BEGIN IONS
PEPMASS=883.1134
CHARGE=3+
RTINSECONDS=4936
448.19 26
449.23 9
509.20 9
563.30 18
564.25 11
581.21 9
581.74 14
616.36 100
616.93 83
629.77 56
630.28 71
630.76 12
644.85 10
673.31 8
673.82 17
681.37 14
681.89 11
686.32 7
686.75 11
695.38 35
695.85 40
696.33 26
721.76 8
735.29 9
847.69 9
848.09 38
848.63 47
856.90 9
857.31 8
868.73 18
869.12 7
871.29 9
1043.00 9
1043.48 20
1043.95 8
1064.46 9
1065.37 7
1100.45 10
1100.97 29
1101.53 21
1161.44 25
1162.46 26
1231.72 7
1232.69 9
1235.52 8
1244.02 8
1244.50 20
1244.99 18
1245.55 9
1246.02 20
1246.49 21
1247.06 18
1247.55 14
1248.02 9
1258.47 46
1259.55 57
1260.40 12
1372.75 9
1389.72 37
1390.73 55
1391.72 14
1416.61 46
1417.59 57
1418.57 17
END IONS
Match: (+304.21)-FRPNVVVDGTPPWAEDDWSR - strong, 90%
Mods: a TMTpro tag on the N-terminus; Molecular formula: C114[13C]7H176N30[15N]2O35; Theoretical neutral mass: 2646.3151 Da; Error: +1.2 ppm; Matched intensity: 37%; Bonds covered: 8 of 19; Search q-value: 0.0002; Measured neutral mass: 2646.318 Da
Peak assignments: 448.19 (y3), 563.30 (y4), 1064.46 (y8), 1161.44 (y9), 581.21 (y9++), 1258.47 (y10), 630.28 (y10++), 1416.61 (y12), 509.20 (b6++), 1231.72 (b8), 616.36 (b8++), 644.85 (b9++), 1389.72 (b10), 695.85 (b10++), 1043.48 (b16++), 1100.97 (b17++), 1372.75 (b10-NH3), 686.32 (b10-H2O++), 449.23 (y3 M+1), 1065.37 (y8 M+1)

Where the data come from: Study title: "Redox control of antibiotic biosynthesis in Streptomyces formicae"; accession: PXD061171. The sample was sourced from Streptomyces formicae. Experimental condition: material: whole-cell biomass; medium: SFM agar; time: 5 days growth. The peptides result from digestion with trypsin. The instrument in this experiment was Orbitrap Eclipse; ions were fragmented by CID. Low-resolution MS/MS; allow 0.5 m/z on fragment masses.